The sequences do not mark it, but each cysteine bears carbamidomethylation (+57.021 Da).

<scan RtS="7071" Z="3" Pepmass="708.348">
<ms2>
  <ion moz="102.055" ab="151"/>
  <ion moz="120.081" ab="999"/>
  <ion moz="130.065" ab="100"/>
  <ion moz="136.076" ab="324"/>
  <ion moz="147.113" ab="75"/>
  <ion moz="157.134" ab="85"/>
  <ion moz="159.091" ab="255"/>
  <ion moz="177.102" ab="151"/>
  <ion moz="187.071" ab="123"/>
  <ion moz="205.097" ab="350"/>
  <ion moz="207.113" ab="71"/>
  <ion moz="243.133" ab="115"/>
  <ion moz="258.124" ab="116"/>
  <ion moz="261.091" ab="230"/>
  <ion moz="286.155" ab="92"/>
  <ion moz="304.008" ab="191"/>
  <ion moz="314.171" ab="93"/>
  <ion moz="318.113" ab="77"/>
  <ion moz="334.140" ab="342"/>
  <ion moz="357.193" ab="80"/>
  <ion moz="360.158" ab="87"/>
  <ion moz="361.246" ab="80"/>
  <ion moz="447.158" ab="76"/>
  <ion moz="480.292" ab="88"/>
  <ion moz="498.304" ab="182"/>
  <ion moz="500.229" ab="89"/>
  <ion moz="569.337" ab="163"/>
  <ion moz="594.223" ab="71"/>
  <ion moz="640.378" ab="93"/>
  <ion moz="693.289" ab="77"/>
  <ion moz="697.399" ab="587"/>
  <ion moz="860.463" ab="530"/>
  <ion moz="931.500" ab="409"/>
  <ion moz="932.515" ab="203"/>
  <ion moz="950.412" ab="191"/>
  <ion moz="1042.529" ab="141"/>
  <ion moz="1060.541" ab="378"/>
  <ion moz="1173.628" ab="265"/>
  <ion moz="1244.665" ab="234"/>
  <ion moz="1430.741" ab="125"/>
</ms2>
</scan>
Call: FGEMEVWALEAYGAAHTLK, almost certain, 99%
Calculated mass: 2122.0194 Da
Share of listed intensity explained: 90%
Cleavages seen: 15 of 18
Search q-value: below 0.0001
Source protein: Multifunctional fusion protein (rpoB, A0ABN0B7Z4)
Location: 1303-1321
Peak assignments:
120.081 → imm. F
697.399 → y7
860.463 → y8
931.500 → y9
1060.541 → y10
205.097 → b2
334.140 → b3
136.076 → imm. Y
1173.628 → y11
159.091 → imm. W
1244.665 → y12
261.091 → internal EM
950.412 → b8
498.304 → y4
569.337 → y5
177.102 → a2
102.055 → imm. E
1042.529 → y10-H2O
1430.741 → y13
187.071 → internal GE
258.124 → internal WA
243.133 → internal LE
640.378 → y6
314.171 → internal ALE
286.155 → internal VW
480.292 → y4-H2O
360.158 → internal MEV
361.246 → y3
357.193 → internal VWA
693.289 → b6
318.113 → internal GEM
147.113 → y1
594.223 → b5

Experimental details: Sample species: Helicobacter cinaedi CCUG 18818 = ATCC BAA-847. Cleavage enzyme: trypsin. Note that the instrument was Q Exactive HF.